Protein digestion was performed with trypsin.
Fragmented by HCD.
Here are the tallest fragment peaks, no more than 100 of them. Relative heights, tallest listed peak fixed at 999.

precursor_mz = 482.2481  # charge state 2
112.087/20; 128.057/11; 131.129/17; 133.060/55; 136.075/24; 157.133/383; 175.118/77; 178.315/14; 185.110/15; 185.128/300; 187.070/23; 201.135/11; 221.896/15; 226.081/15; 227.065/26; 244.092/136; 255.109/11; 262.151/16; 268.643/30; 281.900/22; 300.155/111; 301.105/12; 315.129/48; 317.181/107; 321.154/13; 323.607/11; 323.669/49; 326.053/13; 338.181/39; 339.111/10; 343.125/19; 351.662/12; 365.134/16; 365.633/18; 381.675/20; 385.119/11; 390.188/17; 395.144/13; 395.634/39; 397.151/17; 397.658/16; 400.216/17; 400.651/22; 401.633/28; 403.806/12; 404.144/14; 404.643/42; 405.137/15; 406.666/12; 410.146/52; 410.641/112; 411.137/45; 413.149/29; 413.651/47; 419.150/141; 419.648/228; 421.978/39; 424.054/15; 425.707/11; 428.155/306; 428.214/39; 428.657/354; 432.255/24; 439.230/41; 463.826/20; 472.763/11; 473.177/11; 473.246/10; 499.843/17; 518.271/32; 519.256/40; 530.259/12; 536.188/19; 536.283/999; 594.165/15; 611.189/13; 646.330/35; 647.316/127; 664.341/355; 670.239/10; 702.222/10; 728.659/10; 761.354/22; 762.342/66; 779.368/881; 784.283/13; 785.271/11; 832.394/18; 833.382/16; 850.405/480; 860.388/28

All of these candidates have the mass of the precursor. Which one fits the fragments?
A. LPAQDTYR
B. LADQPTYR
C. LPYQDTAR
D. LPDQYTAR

B
Matched b and y ions by option: 5 for A, 13 for B, 3 for C and 3 for D.

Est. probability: 99%
Peak identities:
* 112.087 = R-NH3 immonium
* 136.075 = Y immonium
* 157.133 = a2+
* 175.118 = y1+
* 185.128 = b2+
* 187.070 = internal AD
* 244.092 = internal DQ
* 268.643 = y4++
* 300.155 = b3+
* 315.129 = internal ADQ
* 321.154 = y2-NH3+
* 323.669 = y5-H2O++
* 338.181 = y2+
* 381.675 = y6-NH3++
* 390.188 = y6++
* 400.216 = a4+
* 425.707 = y7++
* 428.214 = b4+
* 439.230 = y3+
* 473.246 = precursor-H2O++
* 518.271 = y4-H2O+
* 519.256 = y4-NH3+
* 536.283 = y4+
* 646.330 = y5-H2O+
* 647.316 = y5-NH3+
* 664.341 = y5+
* 761.354 = y6-H2O+
* 762.342 = y6-NH3+
* 779.368 = y6+
* 832.394 = y7-H2O+
* 833.382 = y7-NH3+
* 850.405 = y7+